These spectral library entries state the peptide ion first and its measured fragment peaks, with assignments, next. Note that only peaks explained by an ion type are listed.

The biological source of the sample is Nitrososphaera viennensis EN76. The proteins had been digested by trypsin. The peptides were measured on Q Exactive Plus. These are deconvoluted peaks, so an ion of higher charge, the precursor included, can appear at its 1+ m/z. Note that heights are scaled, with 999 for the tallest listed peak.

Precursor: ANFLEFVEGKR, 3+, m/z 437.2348
102.055 57 imm. E
120.081 999 imm. F
158.092 96 a2
169.061 400 b2-NH3
175.119 218 y1
186.088 578 b2
215.138 216 internal LE-CO
233.165 550 internal FL-CO
234.124 149 internal NF-CO
243.134 158 internal LE
249.123 168 internal EF-CO
261.159 166 internal FL
262.118 62 internal NF
277.119 54 internal EF
343.209 43 y3-NH3
360.235 517 y3
368.213 55 y6²⁺
390.204 73 internal FLE
432.731 35 y7²⁺
588.348 474 y5
735.414 705 y6
846.445 292 y7-H2O
864.458 652 y7
977.546 629 y8
Match probability: 99%

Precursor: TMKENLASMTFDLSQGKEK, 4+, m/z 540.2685
186.124 100 internal GK
191.085 783 internal SM-CO
205.101 492 a2
215.084 73 b2-H2O
219.080 541 internal SM
221.128 756 internal TF-CO
233.096 315 b2
249.122 92 internal TF
258.144 100 y2-H2O
320.126 254 internal SMT
350.670 85 b6-NH3²⁺
364.151 438 internal TFD
372.188 116 internal KEN
461.269 260 y4
485.270 128 internal KENL
526.273 162 y9²⁺
572.304 94 y5-NH3
589.328 102 y5
604.275 668 b5
676.360 923 y6
685.840 145 y12²⁺
700.335 82 b6-NH3
717.362 579 b6
789.446 458 y7
904.470 881 y8
1051.544 691 y9
1152.588 999 y10
Match probability: 99%

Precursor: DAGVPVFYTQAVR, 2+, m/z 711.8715
101.072 16 imm. Q
159.077 41 a2
169.133 162 internal VP-CO
175.119 87 y1
187.072 212 b2
197.129 159 internal VP
244.093 645 b3
315.166 166 a4
343.160 45 b4
344.197 14 internal PVF
574.332 15 y5
737.389 81 y6
884.460 247 y7
983.518 26 y8
1080.583 999 y9
Match probability: 99%

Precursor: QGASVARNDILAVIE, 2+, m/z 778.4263
143.118 37 internal VA-CO
148.060 204 y1
171.113 43 internal VA
185.128 84 internal LA
185.164 220 internal VI-CO
186.087 94 b2
213.160 198 internal VI
257.124 45 b3
261.144 736 y2
284.195 91 internal LAV
441.215 40 b9-H2O²⁺
498.249 51 b10-NH3²⁺
554.297 127 b11-H2O²⁺
882.408 95 b9-NH3
899.432 149 b9
995.481 185 b10-NH3
1012.517 653 b10
1108.580 52 b11-NH3
1125.603 591 b11
1178.628 300 b12-H2O
1179.611 111 b12-NH3
1196.636 999 b12
1267.703 166 a13
1295.713 579 b13
Match probability: 98%